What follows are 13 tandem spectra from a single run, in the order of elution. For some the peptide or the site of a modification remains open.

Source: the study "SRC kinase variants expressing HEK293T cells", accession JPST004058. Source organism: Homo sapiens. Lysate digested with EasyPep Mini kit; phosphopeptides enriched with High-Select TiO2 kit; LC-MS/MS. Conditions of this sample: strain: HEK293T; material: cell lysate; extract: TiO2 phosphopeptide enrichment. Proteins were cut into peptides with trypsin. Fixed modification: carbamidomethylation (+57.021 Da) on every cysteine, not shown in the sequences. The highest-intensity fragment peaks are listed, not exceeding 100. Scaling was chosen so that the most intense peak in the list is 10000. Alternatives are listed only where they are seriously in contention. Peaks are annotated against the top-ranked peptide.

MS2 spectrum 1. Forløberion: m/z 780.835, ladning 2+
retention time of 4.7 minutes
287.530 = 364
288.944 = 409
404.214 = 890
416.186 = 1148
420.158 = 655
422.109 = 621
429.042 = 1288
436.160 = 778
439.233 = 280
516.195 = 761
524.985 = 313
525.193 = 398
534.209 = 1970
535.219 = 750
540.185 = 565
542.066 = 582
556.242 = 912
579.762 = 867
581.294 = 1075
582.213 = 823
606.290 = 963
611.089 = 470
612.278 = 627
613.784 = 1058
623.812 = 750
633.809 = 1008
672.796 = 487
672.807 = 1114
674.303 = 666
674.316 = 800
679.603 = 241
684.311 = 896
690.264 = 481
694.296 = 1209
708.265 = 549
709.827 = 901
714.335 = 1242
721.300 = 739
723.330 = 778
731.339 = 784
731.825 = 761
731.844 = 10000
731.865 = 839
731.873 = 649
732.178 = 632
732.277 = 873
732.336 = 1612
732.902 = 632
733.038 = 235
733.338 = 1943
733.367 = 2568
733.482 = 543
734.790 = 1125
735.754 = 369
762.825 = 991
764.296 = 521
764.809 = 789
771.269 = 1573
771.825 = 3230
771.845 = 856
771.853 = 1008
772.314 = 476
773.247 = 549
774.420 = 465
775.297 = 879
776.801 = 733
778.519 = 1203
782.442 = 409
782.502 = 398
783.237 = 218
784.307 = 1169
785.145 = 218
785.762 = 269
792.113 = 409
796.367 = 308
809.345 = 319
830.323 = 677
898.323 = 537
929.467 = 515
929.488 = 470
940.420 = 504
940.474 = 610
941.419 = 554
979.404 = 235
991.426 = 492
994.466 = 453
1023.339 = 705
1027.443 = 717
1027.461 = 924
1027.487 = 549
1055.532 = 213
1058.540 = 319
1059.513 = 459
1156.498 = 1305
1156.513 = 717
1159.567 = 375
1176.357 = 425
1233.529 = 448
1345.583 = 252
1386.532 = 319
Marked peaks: b5-18 516.195; b5 534.209; y12-98^2 623.812; y12^2 672.796; b7-18 690.264; b7 708.265; y13-18^2 721.300; p-98^2 731.844; p-18^2 771.825; p-17^2 772.314; y6 796.367; y9-98 929.488; y8 940.420; y8 isotope 941.419; y9 1027.461; y10-98 1058.540; y10 1156.498; y11-98 1159.567; b13 1386.532
Assignment: TDSTESSGTQS[Phospho]PKR
Match confidence: 0.90
Close rivals: TDSTESSGT[Phospho]QSPKR (0.10)
Too few site-determining ions to place the modification firmly.
Bond coverage: 7 of 13

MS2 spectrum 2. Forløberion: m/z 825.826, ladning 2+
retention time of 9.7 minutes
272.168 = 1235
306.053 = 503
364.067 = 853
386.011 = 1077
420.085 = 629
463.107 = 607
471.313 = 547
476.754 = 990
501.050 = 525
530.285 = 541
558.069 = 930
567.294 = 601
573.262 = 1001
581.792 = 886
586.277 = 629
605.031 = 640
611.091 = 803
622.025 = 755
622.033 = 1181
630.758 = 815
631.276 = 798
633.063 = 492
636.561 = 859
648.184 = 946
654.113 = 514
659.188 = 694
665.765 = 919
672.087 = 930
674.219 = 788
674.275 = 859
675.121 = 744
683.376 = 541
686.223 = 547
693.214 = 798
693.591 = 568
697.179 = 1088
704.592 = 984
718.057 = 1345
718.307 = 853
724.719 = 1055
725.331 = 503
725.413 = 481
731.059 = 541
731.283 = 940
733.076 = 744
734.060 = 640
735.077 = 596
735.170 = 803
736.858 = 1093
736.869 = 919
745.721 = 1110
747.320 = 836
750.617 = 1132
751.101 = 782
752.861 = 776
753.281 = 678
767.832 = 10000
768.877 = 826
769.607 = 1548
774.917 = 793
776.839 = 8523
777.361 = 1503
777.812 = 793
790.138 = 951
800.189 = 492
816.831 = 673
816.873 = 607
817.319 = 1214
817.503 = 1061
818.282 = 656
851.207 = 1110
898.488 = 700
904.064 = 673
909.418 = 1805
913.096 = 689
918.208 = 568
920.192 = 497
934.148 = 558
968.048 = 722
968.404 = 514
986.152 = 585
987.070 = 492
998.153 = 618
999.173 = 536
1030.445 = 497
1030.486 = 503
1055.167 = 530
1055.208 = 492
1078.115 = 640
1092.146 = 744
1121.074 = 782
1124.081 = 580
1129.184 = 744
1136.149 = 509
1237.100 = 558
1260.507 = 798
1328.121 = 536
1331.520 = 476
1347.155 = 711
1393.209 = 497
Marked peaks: y4 471.313; y11^2 630.758; y12-17^2 665.765; y12^2 674.275; y6 725.331; b8-98 731.283; p-98^2 776.839; p-18^2 816.831; p-17^2 817.319; y9-98 898.488; y8 909.418; y11 1260.507
Assignment: SSESPS[Phospho]SSPSS[Phospho]PARK
Match confidence: 0.35
Close rivals: SSESPSS[Phospho]SPSS[Phospho]PARK (0.30); SSESPS[Phospho]SSPS[Phospho]SPARK (0.10); SSESPSS[Phospho]SPS[Phospho]SPARK (0.10)
Too few site-determining ions to place the modification firmly.

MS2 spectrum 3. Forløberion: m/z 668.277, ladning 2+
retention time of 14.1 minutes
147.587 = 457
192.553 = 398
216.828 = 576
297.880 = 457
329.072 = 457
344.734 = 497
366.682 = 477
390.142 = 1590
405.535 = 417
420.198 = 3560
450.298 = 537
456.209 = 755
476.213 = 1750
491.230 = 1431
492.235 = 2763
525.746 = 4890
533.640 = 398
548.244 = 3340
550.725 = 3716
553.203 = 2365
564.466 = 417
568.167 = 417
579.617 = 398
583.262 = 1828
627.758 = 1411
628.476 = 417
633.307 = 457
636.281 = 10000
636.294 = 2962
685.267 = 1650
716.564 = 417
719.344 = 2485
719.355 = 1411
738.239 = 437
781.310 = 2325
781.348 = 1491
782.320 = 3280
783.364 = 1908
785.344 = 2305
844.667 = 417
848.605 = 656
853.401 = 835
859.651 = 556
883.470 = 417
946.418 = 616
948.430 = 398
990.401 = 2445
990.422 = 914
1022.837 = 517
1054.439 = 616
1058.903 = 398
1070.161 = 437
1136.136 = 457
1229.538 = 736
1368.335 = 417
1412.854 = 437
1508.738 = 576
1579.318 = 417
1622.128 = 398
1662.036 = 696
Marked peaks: y2 390.142; b4-64 420.198; y8-17^2 550.725; y3 553.203; p-64^2 636.281; b7-64 719.344; y5 781.310; b8 946.418
Assignment: AM[Oxidation]QHAEVYY[Phospho]K
Match confidence: 0.90
Close rivals: none close
Bond coverage: 3 of 9

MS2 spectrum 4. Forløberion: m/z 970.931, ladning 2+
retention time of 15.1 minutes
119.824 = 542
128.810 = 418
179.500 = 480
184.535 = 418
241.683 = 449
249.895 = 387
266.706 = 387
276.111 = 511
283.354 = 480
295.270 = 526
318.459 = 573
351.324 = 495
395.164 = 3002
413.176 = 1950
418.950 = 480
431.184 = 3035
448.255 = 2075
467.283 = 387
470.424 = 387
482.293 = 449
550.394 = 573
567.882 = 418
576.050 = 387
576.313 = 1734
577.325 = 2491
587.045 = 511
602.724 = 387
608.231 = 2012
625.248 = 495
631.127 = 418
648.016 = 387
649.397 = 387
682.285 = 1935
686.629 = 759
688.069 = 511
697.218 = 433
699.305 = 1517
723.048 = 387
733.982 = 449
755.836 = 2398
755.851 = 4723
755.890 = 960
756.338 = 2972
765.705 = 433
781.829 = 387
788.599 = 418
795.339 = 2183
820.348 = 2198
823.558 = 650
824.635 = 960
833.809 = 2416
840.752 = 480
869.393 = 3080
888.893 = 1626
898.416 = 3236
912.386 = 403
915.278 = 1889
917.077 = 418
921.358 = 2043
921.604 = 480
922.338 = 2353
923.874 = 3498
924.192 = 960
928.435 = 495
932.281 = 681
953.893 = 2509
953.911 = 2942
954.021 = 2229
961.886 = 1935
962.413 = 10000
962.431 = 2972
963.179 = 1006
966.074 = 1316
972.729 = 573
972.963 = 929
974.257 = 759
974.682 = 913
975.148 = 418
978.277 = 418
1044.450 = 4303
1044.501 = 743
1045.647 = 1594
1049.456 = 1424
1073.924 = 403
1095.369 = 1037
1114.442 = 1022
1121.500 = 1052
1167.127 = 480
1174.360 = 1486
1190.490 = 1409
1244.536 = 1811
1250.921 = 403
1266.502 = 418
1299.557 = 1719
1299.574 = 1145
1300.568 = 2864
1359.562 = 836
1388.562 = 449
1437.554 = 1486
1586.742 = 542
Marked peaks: b4-18 413.176; b4 431.184; y4 448.255; y5 576.313; b7-17 682.285; b7 699.305; y13^2 755.836; y13^2 isotope 756.338; p-17^2 962.413; y8 1044.450; y11 1299.574
Assignment: QTSNPNGPTPQY[Phospho]QTTAR
Match confidence: 0.90
Close rivals: none close
Bond coverage: 6 of 16

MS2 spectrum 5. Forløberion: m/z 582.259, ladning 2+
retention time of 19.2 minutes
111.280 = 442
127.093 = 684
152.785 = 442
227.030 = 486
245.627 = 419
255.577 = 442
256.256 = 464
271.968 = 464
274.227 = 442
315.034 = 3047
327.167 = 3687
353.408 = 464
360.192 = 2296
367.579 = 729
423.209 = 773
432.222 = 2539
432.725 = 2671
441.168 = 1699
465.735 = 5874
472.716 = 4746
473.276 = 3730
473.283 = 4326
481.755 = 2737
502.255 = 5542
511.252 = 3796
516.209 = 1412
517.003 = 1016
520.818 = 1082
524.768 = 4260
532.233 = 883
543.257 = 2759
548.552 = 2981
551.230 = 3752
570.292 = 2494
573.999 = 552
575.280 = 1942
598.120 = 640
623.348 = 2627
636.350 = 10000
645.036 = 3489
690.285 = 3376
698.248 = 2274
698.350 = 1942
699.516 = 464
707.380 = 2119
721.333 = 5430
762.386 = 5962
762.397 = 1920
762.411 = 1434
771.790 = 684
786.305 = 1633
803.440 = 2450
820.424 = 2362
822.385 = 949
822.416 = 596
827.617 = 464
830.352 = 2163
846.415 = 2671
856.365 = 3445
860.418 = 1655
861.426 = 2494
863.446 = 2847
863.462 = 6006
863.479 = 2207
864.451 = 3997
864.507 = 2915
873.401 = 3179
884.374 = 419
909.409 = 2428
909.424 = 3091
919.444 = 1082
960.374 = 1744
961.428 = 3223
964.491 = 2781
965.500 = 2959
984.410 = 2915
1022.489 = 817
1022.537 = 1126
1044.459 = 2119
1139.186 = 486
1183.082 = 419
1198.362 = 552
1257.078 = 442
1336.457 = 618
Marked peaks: y3 360.192; y8-98^2 432.222; y8-98^2 isotope 432.725; y4 473.283; y5 636.350; y7-98 762.386; b7-18 786.305; y8-98 863.446; y8 961.428; y9-98 964.491; y9-98 isotope 965.500; y9-18 1044.459
Assignment: TTTGS[Phospho]YIANR
Match confidence: 0.90
Close rivals: TTT[Phospho]GSYIANR (0.05)
Too few site-determining ions to place the modification firmly.
Bond coverage: 4 of 9

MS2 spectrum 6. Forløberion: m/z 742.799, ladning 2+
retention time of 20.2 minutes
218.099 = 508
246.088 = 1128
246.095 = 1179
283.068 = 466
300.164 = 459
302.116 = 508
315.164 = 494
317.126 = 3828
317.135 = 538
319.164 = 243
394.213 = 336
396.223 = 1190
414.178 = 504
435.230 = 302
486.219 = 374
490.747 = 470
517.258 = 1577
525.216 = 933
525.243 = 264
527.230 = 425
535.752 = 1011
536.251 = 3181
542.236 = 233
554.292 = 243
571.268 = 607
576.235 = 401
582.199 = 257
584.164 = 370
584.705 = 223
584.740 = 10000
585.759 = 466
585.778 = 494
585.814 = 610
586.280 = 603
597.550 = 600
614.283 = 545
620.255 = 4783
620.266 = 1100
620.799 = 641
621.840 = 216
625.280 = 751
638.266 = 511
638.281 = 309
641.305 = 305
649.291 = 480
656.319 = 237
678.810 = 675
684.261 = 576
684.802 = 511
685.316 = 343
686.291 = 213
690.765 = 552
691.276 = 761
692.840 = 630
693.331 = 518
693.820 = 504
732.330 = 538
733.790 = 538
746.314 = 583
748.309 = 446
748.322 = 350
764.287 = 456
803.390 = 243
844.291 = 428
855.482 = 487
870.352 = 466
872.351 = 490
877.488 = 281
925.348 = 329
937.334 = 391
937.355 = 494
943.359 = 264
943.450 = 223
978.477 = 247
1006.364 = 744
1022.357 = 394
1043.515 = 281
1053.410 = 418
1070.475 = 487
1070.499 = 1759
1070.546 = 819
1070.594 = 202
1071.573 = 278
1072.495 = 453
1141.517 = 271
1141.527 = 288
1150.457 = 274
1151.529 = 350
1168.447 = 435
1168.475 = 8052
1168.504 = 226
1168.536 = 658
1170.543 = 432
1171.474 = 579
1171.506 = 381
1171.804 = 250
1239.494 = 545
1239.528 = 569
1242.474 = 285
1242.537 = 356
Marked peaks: a2 218.099; b2 246.088; b3 317.126; b4 414.178; y5 517.258; b6-17 525.216; y11-98^2 535.752; b6 542.236; y12-98^2 571.268; y11-17^2 576.235; y11^2 584.740; y6-98 586.280; y12^2 620.255; b7 641.305; y6 684.261; p-98^2 693.820; p-18^2 733.790; y7-98 746.314; y7 844.291; b9-98 870.352; y8-18 925.348; y8 943.359; y10-18 1053.410; y11-98 1070.499; y12-98 1141.527; y11-18 1150.457; y11 1168.475; y12 1239.494
Assignment: NMAPGAVCS[Phospho]PGESK
Match confidence: 0.99
Close rivals: none close
Bond coverage: 7 of 13

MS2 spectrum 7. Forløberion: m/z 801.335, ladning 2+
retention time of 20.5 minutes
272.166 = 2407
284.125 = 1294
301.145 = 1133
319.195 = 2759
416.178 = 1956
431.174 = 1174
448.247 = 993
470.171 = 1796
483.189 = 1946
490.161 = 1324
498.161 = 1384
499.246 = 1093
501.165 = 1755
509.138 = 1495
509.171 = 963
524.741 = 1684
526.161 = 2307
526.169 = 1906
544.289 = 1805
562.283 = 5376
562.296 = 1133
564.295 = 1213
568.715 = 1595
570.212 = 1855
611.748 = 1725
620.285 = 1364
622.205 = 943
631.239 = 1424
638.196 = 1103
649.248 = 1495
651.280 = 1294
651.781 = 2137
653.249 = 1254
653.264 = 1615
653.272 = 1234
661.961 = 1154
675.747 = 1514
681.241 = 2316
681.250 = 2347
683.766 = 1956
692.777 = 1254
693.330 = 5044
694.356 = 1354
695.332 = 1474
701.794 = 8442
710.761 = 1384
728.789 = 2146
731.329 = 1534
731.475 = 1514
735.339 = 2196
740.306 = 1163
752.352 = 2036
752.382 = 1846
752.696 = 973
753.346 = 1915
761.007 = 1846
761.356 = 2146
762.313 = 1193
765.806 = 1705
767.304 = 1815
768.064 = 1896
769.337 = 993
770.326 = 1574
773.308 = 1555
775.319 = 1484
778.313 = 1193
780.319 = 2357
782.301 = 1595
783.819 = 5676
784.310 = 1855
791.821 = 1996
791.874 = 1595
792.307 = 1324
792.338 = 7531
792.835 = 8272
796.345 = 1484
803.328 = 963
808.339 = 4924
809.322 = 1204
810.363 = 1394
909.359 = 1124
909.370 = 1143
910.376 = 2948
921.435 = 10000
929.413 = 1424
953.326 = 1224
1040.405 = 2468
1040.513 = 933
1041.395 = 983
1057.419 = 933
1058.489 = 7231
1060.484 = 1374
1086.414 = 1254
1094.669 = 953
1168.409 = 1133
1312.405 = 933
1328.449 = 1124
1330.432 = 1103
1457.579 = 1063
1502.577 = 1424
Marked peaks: b3-17 284.125; b3 301.145; y3 319.195; internal-NETA 416.178; y4 448.247; internal-DMNE 490.161; b4-18 526.169; y5 562.283; b9-18^2 568.715; a5 653.249; b5 681.241; b11-18^2 683.766; b11^2 692.777; y6 693.330; y11^2 701.794; p-98^2 752.352; y12^2 765.806; p-18^2 792.338; p-17^2 792.835; y7 808.339; b7 909.359; y8 921.435; b8 1040.405; y9 1058.489
Assignment: AQTY[Phospho]HLDMNETAK
Match confidence: 0.99
Close rivals: none close
Bond coverage: 11 of 12

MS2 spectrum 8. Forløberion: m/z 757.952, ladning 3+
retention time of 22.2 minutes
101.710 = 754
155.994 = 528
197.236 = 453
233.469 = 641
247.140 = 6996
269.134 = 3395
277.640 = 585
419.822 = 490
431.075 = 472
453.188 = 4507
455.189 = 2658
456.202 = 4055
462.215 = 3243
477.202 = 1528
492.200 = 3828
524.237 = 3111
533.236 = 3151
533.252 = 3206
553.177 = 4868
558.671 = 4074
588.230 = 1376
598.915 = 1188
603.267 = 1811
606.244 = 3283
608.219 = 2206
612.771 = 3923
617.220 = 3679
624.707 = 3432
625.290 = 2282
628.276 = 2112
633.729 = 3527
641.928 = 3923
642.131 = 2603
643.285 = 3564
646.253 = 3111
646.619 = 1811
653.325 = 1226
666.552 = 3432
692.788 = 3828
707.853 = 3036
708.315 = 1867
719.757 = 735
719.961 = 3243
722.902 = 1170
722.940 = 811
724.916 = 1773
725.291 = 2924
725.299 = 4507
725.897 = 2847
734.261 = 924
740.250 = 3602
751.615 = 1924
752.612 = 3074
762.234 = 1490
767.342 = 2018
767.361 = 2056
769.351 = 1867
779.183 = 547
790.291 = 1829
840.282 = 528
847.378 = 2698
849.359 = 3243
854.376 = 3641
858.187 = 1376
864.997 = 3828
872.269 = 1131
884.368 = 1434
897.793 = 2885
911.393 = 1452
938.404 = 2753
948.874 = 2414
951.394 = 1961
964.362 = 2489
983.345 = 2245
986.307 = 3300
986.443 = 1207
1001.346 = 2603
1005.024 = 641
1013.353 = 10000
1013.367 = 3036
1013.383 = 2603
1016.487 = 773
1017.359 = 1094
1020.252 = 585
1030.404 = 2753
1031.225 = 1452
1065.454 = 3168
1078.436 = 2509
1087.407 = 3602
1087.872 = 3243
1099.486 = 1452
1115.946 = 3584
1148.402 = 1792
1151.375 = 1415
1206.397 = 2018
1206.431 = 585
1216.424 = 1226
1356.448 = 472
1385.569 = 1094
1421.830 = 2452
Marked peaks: b2 247.140; y4 462.215; b4 477.202; b5-18 588.230; b5 606.244; y5 625.290; y10^2 628.276; b11-98^2 646.253; y11^2 692.788; p-98^3 725.291; b7-98 790.291; y16-98^2 964.362; y16^2 1013.353
Assignment: VFDDES[Phospho]DEKEDEEYADEK
Match confidence: 0.85
Close rivals: anything else (0.15)
Bond coverage: 7 of 17

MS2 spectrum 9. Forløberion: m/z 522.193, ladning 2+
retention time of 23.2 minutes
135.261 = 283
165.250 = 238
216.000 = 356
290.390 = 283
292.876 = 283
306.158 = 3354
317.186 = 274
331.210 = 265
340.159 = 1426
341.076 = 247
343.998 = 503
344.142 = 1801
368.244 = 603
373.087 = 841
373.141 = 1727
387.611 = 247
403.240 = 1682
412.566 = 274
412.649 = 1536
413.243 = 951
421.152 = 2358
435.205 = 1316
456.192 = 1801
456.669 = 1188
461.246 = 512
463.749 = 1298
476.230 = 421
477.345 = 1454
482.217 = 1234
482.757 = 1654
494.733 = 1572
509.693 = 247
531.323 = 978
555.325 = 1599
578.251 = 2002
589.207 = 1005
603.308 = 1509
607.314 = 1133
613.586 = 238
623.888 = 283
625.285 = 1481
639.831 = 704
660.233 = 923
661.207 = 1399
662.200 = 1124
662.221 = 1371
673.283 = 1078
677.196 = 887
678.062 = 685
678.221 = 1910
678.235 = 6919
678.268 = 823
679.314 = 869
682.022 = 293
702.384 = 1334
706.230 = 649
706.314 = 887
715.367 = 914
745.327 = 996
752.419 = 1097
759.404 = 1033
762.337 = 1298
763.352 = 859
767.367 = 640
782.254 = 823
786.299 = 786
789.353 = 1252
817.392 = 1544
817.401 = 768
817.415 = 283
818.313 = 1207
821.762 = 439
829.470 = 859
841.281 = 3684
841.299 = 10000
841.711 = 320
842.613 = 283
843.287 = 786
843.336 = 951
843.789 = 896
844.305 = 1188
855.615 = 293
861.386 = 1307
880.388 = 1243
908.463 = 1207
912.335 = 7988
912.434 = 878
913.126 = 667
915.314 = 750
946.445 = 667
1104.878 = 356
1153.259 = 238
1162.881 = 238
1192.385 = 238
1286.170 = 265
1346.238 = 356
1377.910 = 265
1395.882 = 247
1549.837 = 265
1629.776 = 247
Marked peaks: y2 306.158; y5^2 421.152; y3 435.205; y6^2 456.669; y4-18 660.233; y4-17 661.207; y4 678.235; y5 841.299; y6 912.335
Assignment: MAYY[Phospho]EMR
Match confidence: 0.98
Close rivals: none close
Bond coverage: 5 of 6

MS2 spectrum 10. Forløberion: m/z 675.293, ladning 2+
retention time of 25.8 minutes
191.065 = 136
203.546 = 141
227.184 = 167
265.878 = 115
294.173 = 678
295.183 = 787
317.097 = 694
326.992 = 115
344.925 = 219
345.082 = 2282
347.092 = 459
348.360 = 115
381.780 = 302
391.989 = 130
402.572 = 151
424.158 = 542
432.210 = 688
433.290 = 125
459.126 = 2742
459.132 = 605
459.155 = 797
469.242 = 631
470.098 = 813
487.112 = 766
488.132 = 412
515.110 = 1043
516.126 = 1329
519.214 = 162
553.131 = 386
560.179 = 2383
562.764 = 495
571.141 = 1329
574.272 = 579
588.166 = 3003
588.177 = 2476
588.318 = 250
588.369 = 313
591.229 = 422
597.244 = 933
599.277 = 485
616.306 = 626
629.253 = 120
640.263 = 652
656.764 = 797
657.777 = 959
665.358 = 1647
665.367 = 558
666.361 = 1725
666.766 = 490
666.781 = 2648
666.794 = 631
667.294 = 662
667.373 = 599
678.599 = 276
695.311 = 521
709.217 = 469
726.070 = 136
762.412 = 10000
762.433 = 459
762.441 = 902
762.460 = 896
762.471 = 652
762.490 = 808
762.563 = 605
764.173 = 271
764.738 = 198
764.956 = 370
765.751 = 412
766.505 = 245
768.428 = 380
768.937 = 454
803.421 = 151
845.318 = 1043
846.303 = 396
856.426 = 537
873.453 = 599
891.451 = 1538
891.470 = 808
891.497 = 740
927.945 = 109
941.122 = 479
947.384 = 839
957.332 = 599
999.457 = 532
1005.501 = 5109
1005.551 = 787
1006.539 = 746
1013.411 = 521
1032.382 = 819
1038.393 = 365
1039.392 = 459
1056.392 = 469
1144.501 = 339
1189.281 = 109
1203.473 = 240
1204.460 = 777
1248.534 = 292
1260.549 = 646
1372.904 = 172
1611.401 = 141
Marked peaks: b2 345.082; b3 459.126; b4-17 571.141; b4 588.166; internal-PGSQVF 616.306; y6 665.358; p-17^2 666.781; y7 762.412; y8-18 873.453; y8 891.451; b8 957.332; y9 1005.501; b9-18 1038.393; b9-18 isotope 1039.392; b9 1056.392; b10 1203.473; y10 1248.534
Assignment: TY[Phospho]NEPGSQVFK
Match confidence: 0.99
Close rivals: none close
Bond coverage: 8 of 10

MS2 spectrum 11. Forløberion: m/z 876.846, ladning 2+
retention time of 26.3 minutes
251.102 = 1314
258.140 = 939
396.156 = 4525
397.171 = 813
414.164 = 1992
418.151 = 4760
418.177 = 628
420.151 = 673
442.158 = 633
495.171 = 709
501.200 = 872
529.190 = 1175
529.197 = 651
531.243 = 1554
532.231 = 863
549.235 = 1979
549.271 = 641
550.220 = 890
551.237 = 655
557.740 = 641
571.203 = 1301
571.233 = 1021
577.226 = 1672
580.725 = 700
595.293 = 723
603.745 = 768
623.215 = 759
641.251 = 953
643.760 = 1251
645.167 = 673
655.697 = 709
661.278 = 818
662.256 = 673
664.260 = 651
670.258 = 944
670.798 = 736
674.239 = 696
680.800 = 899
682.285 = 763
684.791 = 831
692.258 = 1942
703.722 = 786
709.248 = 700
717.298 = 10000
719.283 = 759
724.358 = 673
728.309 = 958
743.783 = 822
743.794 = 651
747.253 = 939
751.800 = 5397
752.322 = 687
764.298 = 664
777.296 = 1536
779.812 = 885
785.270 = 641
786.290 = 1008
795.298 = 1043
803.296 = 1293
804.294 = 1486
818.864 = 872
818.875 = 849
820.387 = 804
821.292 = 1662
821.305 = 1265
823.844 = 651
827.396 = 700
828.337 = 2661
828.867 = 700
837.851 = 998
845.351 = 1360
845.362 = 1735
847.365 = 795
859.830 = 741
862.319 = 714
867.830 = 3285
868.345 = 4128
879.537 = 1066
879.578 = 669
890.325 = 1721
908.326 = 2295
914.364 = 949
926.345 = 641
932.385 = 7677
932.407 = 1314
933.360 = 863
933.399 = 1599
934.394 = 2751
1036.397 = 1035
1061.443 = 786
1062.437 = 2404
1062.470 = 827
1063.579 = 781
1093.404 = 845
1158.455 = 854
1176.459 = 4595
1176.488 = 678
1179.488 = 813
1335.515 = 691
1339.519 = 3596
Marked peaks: b2 251.102; b3-18 396.156; b3 414.164; y2 418.151; internal-YYD 442.158; internal-YDES 495.171; internal-SYYD 529.190; y3 531.243; a4 549.235; internal-YYDE 571.203; b4 577.226; a5 664.260; y10^2 670.258; b5-18 674.239; b5 692.258; y5 717.298; y11^2 751.800; y12^2 795.298; b6-18 803.296; b6 821.305; y6-17 828.337; y6 845.351; p-18^2 867.830; p-17^2 868.345; b7-18 890.325; b7 908.326; y7-18 914.364; y7 932.385; b8 1036.397; y8 1061.443; b9 1093.404; y9-18 1158.455; y9 1176.459; b11 1335.515; y10 1339.519
Assignment: YSYYDESQGEIY[Phospho]R
Match confidence: 0.99
Close rivals: none close
Bond coverage: 11 of 12

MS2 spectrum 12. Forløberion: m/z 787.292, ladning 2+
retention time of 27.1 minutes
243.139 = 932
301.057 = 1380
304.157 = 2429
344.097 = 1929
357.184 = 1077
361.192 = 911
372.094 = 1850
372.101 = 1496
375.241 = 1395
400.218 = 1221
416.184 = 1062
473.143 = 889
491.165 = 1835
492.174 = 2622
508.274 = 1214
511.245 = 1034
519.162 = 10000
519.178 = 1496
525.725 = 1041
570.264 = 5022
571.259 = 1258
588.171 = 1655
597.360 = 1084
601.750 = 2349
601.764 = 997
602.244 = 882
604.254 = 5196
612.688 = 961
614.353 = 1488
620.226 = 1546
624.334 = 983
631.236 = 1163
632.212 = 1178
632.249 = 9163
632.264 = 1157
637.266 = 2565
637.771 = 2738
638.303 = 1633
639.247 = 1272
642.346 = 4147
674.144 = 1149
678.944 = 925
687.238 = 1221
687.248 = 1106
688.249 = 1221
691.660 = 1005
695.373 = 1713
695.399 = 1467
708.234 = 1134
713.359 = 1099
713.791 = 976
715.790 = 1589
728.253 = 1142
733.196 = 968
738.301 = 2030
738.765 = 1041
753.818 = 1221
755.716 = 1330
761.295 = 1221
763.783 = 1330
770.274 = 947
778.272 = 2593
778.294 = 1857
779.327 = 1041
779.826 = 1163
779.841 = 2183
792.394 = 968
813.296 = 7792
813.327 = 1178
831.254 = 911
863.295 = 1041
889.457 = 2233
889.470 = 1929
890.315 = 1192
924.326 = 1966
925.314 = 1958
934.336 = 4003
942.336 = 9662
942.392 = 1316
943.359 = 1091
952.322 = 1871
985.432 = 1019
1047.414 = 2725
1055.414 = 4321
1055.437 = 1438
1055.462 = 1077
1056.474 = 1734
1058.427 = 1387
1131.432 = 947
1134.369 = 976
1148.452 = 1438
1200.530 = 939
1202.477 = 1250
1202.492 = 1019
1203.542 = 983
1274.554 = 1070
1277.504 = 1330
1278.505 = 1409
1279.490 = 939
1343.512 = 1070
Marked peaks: b2 301.057; y2 304.157; a3 344.097; b3 372.094; b4 519.162; y4 570.264; y8^2 601.750; a5 604.254; b5 632.249; y9^2 637.266; y9^2 isotope 637.771; p-98^2 738.301; b6 761.295; p-18^2 778.294; y5 813.296; y6-18 924.326; y6-17 925.314; y6 942.336; y7 1055.414; y8 1202.492
Assignment: GY[Phospho]AFIEY[Phospho]EHER
Match confidence: 0.99
Close rivals: none close
Bond coverage: 7 of 10

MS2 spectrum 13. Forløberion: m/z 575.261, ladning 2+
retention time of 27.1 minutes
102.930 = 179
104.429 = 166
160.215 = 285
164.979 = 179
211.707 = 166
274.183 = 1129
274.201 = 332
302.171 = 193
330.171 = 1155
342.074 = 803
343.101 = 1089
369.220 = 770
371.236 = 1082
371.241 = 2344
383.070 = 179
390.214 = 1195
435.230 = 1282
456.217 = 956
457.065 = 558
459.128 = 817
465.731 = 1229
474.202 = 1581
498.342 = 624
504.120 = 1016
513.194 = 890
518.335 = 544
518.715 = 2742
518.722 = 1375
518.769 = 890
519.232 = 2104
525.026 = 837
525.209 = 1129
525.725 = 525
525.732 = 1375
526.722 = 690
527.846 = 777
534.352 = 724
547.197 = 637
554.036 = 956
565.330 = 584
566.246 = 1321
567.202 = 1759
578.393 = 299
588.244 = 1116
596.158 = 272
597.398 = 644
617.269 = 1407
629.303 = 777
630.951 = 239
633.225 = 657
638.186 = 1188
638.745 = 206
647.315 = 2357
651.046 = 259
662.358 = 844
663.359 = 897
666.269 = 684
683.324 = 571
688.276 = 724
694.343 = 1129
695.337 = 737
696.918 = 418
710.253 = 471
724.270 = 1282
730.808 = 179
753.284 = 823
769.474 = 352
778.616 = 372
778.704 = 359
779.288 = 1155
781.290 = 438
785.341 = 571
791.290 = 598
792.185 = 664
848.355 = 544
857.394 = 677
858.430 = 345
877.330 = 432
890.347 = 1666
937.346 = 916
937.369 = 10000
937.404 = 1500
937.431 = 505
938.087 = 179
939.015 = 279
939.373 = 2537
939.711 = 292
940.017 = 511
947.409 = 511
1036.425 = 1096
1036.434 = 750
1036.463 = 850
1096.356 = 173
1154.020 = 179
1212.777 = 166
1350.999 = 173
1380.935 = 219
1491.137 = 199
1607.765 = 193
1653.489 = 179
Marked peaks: y3 371.241; y7^2 518.722; y5 694.343; b5 779.288; y6 937.369; y7 1036.434
Assignment: LVY[Phospho]CYPVR
Match confidence: 0.98
Close rivals: none close
Bond coverage: 4 of 7